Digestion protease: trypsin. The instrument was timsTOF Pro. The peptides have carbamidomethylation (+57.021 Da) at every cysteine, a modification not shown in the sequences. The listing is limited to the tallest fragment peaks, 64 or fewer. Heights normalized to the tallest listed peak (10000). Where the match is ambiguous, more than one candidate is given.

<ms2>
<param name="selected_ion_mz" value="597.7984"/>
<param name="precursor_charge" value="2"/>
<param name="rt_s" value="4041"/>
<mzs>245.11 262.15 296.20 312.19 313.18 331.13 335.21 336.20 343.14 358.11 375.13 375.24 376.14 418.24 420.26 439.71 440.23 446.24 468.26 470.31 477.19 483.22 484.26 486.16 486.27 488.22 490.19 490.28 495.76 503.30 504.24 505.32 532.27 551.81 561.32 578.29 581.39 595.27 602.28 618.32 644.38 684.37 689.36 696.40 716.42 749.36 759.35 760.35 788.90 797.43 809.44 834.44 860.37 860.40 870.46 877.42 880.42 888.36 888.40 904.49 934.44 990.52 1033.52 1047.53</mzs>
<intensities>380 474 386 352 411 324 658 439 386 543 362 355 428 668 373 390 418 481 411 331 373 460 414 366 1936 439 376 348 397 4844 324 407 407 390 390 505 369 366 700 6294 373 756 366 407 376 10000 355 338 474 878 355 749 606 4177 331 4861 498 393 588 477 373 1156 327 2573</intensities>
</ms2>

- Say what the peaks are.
  262.15,y(2)
375.24,y(3)
418.24,a(4)
446.24,b(4)
486.27,y(4)-NH3
488.22,LQMD internal
495.76,y(8)²⁺
503.30,y(4)
618.32,y(5)
749.36,y(6)
860.40,y(7)-NH3
877.42,y(7)
990.52,y(8)
1047.53,y(9)

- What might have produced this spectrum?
  FGLQMDQLSR
Chance of being right: 99%

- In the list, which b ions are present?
  b4.

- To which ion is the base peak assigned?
  m/z 749.36 represents y(6), namely the last 6 residues (MDQLSR), charge 1+.

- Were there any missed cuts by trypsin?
  No missed sites.

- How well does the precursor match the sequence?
  The expected m/z is 597.8004, making the error -3.4 ppm.